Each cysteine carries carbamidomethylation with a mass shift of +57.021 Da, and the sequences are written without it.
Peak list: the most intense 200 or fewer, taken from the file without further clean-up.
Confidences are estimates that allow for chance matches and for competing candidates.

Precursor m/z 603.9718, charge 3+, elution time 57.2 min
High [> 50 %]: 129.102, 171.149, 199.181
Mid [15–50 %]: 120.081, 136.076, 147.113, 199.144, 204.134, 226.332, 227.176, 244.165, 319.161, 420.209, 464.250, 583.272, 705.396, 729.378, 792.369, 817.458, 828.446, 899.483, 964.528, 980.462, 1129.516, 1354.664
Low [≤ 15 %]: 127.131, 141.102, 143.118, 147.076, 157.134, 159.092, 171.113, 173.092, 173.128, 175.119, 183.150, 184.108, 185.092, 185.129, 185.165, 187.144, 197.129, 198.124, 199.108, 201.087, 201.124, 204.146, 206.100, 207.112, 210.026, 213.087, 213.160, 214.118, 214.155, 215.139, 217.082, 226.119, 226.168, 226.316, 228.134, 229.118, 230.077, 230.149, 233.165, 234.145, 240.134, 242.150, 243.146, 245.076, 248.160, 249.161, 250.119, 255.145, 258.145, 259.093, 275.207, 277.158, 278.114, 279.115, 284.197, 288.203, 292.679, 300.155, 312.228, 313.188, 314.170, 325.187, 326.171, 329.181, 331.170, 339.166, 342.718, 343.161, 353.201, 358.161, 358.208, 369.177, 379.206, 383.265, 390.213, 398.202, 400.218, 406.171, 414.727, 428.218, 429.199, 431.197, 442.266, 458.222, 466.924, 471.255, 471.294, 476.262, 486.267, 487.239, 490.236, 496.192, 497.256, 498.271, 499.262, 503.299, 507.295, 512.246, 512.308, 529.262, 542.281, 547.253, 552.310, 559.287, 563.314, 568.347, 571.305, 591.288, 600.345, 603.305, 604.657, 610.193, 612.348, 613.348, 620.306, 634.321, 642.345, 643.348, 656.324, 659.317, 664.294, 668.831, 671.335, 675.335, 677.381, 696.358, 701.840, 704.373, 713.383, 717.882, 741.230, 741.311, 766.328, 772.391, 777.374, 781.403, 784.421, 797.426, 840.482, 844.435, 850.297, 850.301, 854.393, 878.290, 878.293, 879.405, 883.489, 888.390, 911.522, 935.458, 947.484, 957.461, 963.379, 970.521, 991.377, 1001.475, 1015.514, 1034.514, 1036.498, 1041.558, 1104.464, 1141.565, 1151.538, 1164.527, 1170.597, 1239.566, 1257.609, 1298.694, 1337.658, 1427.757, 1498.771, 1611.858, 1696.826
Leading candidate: ILGGDPKGDNFLYTN(deam)GK - high
Modified residues: deamidation on N15; Molecular formula: C81H124N20O27; Explained intensity: 32%; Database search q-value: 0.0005; Source protein: WD repeat-containing protein 1 (Wdr1, Q5RKI0); Observed mass: 1808.894 Da; Stretches of unproven order: G4-D5, G8-D9, N10-F11
Peak identities: y1+ = 147.113 | y2+ = 204.134 | y3+ = 319.161 | y4+ = 420.209 | y5+ = 583.272 | y6+ = 696.358 | y8+ = 957.461 | y10+ = 1129.516 | y11+ = 1257.609 | y12+ = 1354.664 | y15++ = 792.369 | y16+ = 1696.826 | b2+ = 227.176 | b3+ = 284.197 | y1-H2O+ = 129.102 | y11-H2O++ = 620.306 | y12-H2O++ = 668.831 | a2+ = 199.181 | int. LGG = 228.134 | int. GGD = 230.077 | int. LGGD = 343.161 | int. GDPK = 398.202 | int. PKGDN = 512.246 | int. PKGDNF = 659.317 | Imm-F = 120.081 | Imm-Y = 136.076

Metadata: Sample organism: Rattus norvegicus. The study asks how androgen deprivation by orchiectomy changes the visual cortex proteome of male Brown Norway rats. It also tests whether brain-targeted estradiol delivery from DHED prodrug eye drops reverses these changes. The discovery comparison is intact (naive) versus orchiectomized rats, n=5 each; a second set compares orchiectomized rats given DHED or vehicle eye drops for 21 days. The digestion used trypsin. What were the spectra measured on? Orbitrap Exploris 480.